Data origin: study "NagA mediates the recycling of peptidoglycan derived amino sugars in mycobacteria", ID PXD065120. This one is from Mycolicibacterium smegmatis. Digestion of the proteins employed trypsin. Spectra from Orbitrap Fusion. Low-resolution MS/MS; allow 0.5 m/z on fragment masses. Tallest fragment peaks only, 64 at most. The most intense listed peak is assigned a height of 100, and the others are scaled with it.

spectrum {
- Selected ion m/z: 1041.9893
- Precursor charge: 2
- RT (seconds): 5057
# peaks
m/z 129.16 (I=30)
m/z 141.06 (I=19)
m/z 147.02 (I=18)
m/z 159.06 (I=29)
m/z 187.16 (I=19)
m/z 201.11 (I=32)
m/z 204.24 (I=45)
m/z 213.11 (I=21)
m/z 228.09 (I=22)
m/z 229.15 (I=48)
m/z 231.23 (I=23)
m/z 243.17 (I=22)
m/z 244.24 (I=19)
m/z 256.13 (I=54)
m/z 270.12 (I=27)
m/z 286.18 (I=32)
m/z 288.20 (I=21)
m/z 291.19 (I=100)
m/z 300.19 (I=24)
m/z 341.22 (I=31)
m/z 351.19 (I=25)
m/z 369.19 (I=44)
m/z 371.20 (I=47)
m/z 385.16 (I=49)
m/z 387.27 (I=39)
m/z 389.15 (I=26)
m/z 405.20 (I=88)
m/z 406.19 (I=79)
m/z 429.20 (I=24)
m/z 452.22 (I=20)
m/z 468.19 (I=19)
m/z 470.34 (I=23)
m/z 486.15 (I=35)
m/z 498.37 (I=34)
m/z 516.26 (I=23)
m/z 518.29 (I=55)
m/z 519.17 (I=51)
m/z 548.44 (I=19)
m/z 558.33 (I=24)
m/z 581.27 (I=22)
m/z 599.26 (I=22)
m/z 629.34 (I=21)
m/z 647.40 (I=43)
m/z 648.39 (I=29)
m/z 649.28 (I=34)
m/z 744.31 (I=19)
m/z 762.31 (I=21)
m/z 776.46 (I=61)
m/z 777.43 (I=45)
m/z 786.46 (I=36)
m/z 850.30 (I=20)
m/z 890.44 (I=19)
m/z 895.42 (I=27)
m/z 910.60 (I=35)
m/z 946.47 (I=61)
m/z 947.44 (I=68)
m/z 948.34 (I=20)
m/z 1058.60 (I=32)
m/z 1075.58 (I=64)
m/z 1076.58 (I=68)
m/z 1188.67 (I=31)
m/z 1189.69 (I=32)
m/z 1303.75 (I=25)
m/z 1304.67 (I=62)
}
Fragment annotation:
129.16	y1-H2O
147.02	y1
187.16	y2-NH3
201.11	a2
204.24	y2
229.15	b2
286.18	b3
291.19	y3
369.19	b4-H2O
387.27	b4
405.20	y4
516.26	b5
518.29	y5
599.26	b6-H2O
629.34	y6-H2O
647.40	y6
762.31	b7-H2O
776.46	y7
890.44	y16-H2O++
895.42	b8
946.47	y9
1075.58	y10
1188.67	y11
1303.75	y12
Peptide candidates:
  LDGTETYDIEGIEELNSGK 99%
PTMs: none; Molecular formula: C88H139N21O37; Theoretical neutral mass: 2081.9641 Da; Error: -0.0 ppm; Share of listed intensity explained: 42%; Backbone bonds with an ion: 15 of 18; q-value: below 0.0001; Organism: Mycolicibacterium smegmatis; Residues whose order the peaks leave open: L1-D2, T6-Y7, G11-I12